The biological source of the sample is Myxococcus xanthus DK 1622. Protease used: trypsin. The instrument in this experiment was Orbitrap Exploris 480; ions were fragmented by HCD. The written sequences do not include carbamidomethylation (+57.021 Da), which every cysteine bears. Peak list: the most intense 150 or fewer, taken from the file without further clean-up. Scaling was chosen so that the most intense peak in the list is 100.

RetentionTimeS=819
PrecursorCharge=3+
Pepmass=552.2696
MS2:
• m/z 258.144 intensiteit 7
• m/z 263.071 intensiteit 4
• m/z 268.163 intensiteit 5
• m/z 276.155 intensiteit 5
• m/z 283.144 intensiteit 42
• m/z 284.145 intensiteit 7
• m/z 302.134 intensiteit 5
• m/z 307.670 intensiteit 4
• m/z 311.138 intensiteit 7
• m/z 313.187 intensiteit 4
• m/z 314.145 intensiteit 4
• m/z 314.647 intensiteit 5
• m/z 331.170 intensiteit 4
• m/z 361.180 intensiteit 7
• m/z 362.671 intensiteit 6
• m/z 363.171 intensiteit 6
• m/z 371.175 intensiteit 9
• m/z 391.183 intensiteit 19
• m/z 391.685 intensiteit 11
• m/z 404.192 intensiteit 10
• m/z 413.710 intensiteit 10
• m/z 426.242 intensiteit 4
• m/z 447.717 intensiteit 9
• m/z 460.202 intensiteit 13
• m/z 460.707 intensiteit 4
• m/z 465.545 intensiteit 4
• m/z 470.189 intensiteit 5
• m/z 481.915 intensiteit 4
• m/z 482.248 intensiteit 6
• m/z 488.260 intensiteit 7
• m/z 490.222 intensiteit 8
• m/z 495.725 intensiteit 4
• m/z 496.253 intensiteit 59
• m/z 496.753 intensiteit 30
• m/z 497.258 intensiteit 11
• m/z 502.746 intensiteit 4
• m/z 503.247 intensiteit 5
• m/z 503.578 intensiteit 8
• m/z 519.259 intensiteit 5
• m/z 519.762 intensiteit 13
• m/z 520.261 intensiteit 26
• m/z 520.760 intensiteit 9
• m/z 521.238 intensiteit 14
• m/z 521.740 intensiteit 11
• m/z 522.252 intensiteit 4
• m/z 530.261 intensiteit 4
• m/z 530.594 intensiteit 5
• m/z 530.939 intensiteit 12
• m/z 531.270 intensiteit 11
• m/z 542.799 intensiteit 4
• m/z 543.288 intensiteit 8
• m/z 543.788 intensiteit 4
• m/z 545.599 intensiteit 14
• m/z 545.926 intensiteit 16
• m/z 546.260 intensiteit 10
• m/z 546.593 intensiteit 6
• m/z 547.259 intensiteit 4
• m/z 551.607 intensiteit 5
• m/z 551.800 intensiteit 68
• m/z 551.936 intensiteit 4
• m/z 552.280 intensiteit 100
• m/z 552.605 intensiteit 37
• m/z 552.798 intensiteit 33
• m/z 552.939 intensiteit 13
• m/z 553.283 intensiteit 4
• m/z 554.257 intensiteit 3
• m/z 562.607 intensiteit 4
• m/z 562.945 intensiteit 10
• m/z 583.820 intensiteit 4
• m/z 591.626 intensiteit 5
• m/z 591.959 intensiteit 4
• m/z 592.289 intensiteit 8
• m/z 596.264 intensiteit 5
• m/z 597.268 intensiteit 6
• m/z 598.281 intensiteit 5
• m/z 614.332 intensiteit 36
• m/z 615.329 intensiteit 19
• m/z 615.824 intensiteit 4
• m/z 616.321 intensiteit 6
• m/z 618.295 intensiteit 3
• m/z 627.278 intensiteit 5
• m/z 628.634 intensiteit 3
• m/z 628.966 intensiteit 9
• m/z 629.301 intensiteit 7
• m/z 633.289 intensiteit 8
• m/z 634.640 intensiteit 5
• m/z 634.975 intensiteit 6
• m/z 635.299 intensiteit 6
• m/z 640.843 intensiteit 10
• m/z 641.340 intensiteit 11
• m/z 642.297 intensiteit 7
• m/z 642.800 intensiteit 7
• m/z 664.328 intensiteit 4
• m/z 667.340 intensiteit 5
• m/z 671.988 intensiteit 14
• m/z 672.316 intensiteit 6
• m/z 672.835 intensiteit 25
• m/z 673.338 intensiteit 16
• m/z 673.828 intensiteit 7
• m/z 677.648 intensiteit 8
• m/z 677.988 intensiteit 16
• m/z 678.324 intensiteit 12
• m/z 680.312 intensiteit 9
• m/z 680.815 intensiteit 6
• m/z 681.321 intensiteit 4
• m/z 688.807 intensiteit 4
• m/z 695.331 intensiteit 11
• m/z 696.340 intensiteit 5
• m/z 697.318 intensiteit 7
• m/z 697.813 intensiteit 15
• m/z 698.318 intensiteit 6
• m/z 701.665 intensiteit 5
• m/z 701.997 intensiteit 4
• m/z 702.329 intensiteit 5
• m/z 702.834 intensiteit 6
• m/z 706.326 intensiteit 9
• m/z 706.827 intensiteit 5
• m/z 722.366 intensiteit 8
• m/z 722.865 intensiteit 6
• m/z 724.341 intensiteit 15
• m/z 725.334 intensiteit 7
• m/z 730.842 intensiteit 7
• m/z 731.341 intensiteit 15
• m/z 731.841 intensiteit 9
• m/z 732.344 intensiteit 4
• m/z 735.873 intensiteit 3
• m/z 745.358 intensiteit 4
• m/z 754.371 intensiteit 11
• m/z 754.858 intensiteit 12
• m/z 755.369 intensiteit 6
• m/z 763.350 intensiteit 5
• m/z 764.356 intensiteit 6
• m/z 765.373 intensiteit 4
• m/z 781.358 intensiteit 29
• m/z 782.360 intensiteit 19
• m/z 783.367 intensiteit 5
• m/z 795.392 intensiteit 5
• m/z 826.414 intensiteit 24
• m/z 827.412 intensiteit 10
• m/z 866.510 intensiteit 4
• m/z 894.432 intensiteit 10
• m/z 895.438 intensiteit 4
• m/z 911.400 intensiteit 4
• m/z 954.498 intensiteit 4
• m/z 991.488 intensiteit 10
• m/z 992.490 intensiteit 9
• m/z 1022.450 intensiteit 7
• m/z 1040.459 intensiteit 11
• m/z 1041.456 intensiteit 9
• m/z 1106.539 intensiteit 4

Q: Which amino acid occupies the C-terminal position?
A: K, lysine.

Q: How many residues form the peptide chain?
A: 13 residues.

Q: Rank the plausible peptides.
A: FYDM[+15.9949]KKPDPICPK
Confidence: confident

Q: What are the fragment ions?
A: 283.144 is a2, 284.145 is a2 isotope, 307.670 is y5 2+, 311.138 is b2, 371.175 is int. PIC, 404.192 is y3, 413.710 is y7 2+, 503.247 is y12 3+, 503.578 is y12 3+ isotope, 519.259 is int. DM[+15.9949]KK, 521.238 is b8 2+, 521.740 is b8 2+ isotope, 530.939 is p-CH4SO 3+, 531.270 is p-CH4SO 3+ isotope, 614.332 is y5, 664.328 is y11-NH3 2+, 672.835 is y11 2+, 673.338 is y11 2+ isotope, 697.318 is b11-H2O 2+, 697.813 is b11-NH3 2+, 698.318 is b11-NH3 2+ isotope, 706.326 is b11 2+, 706.827 is b11 2+ isotope, 722.366 is y12-CH4SO 2+, 722.865 is y12-CH4SO 2+ isotope, 745.358 is y12-H2O 2+, 754.371 is y12 2+, 754.858 is b12 2+, 826.414 is y7, 827.412 is y7 isotope, 954.498 is y8
Likely also present: TAEESPKGPAEDPLGPHEGER/4 at m/z 551.51, with 302.134 is b3, 361.180 is y3, 490.222 is y4, 724.341 is y6, 781.358 is y7, 991.488 is y9